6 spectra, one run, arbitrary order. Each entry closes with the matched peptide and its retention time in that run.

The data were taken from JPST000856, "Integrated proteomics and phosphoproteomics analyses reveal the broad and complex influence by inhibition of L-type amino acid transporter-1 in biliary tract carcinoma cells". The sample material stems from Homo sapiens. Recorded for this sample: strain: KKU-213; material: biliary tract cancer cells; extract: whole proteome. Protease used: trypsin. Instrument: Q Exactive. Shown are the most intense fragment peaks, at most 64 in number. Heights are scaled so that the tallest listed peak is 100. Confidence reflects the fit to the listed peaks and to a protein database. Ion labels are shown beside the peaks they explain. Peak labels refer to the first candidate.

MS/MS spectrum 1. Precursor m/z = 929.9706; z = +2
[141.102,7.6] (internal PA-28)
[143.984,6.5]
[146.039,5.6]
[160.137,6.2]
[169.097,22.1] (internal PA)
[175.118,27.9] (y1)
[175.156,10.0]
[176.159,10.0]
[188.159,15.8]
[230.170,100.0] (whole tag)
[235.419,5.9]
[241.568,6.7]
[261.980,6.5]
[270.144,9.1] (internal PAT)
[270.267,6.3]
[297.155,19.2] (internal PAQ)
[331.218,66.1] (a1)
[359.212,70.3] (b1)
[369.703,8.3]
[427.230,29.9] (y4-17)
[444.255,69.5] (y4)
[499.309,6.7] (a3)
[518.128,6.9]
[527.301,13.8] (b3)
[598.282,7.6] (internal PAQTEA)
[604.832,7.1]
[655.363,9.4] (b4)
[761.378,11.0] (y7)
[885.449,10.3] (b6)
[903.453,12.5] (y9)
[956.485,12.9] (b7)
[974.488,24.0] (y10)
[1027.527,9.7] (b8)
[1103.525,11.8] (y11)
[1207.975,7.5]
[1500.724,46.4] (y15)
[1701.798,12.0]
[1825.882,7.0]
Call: (tmt)-EPAQTEAAASTEPATR
Est. probability: 99%
Eluted at 52.4 min

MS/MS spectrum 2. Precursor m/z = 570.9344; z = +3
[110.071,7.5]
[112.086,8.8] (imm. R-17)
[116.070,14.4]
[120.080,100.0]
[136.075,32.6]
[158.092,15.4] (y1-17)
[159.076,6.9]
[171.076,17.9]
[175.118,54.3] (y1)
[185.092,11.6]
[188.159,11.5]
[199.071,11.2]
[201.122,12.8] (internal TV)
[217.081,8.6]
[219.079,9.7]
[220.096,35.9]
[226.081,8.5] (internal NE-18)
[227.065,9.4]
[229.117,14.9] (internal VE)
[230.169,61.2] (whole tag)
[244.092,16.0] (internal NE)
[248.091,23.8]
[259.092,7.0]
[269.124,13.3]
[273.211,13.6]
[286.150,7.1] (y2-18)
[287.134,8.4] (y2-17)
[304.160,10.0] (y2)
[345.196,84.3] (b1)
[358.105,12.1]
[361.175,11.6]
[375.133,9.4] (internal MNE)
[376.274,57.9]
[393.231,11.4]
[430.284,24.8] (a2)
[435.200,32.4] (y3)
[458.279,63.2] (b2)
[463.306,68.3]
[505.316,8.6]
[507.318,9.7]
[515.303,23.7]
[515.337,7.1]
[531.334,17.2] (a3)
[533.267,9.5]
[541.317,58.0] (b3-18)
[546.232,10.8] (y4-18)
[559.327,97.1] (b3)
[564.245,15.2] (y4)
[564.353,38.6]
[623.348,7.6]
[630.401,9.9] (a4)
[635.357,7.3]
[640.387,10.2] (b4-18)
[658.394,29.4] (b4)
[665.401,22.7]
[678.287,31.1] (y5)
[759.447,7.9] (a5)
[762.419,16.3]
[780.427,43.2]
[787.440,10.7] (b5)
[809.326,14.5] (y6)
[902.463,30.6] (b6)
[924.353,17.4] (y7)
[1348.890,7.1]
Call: (tmt)-DITVEDMNEMER
Est. probability: 99%
Eluted at 91.9 min

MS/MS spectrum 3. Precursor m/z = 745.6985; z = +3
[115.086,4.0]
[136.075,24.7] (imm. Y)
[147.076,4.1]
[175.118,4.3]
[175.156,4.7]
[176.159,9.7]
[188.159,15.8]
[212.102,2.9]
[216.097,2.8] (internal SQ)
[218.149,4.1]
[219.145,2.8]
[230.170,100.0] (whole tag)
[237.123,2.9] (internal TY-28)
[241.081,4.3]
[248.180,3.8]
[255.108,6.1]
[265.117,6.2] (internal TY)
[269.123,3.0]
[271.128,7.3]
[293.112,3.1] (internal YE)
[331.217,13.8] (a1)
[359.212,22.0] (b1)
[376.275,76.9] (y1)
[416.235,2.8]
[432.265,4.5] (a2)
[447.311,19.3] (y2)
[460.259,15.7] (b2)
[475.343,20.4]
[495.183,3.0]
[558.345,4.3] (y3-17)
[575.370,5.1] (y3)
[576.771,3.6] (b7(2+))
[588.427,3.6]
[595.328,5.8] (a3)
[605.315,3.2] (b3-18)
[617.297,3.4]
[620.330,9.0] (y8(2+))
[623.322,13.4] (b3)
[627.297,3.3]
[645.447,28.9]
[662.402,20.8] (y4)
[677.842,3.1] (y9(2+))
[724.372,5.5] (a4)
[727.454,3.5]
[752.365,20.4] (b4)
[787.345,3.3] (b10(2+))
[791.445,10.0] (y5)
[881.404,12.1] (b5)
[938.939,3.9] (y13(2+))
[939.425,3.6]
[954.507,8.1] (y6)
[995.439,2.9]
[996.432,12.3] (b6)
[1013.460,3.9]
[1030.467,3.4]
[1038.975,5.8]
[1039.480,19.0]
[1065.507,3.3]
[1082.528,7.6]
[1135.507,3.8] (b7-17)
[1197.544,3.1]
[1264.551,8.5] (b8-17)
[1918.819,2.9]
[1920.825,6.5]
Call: (tmt)-ETYEEDREYESQAK(tmt)
Est. probability: 99%
Eluted at 63.6 min

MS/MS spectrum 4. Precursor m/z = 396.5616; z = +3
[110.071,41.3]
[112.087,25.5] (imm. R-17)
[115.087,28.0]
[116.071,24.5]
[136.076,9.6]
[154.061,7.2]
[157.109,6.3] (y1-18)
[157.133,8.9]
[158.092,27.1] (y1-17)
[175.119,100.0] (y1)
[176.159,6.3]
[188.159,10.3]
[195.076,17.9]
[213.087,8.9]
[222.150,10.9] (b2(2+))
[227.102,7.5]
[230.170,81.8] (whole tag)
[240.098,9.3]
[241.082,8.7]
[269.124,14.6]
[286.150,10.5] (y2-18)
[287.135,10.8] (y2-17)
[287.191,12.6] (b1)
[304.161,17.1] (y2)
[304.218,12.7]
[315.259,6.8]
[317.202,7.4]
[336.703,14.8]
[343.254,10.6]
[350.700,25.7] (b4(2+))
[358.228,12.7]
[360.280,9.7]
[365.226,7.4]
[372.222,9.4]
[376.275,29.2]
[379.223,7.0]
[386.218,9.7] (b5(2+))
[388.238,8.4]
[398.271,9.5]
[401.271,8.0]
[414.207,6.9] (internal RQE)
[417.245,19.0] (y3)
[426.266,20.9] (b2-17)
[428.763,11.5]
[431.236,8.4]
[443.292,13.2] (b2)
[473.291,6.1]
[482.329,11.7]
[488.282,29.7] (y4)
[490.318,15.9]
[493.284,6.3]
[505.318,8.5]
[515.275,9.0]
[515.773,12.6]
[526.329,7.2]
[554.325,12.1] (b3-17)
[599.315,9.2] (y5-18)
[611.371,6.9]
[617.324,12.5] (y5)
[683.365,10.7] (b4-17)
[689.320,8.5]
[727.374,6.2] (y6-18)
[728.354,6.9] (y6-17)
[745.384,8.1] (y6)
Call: (tmt)-GRQEALER
Est. probability: 99%
Eluted at 34.2 min

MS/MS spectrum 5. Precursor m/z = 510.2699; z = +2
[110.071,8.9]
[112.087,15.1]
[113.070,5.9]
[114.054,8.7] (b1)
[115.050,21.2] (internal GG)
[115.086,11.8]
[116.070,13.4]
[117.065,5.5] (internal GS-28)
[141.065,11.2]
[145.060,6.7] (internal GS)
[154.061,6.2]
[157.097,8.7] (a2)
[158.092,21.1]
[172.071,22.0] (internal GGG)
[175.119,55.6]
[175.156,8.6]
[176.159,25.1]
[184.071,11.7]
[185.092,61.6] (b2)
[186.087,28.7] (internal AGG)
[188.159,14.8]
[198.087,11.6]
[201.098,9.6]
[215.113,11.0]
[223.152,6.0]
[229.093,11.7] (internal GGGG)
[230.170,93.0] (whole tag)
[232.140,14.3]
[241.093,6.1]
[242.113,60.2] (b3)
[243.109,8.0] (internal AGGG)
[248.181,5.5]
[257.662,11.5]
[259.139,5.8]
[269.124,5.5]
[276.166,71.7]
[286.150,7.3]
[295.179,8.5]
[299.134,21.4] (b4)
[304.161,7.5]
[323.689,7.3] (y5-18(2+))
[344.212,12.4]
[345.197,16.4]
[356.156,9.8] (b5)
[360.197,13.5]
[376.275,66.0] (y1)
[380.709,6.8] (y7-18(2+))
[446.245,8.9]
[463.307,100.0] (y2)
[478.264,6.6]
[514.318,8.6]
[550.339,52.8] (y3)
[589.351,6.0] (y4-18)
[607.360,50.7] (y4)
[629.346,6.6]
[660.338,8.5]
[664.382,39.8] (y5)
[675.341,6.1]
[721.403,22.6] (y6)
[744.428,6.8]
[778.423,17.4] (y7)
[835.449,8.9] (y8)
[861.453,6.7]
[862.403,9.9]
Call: (ac)-AAGGGGGSSK(tmt)
Est. probability: 99%
Eluted at 33.7 min

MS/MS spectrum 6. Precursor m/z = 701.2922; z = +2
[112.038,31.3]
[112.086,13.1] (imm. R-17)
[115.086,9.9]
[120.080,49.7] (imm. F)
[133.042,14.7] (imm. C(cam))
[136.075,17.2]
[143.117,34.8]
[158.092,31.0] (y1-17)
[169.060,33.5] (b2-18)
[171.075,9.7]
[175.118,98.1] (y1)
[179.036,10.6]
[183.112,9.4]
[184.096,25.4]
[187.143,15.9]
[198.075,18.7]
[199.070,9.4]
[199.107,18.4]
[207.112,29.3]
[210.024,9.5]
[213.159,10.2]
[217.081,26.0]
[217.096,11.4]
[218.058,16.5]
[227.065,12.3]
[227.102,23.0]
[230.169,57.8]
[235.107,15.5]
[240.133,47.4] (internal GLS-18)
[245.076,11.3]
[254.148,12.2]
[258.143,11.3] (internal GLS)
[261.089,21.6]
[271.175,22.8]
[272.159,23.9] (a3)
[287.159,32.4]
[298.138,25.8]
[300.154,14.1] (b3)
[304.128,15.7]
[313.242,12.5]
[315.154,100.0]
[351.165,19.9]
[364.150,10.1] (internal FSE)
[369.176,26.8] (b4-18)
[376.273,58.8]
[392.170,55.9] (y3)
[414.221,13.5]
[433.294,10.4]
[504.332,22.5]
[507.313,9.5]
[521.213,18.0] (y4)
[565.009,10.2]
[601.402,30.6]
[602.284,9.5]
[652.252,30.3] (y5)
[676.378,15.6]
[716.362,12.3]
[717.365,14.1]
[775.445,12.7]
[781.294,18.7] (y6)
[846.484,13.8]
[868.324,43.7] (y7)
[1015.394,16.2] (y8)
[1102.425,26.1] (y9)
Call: (ac)-SGLSFSEMEGC(cam)R
Est. probability: 99%
Eluted at 95.8 min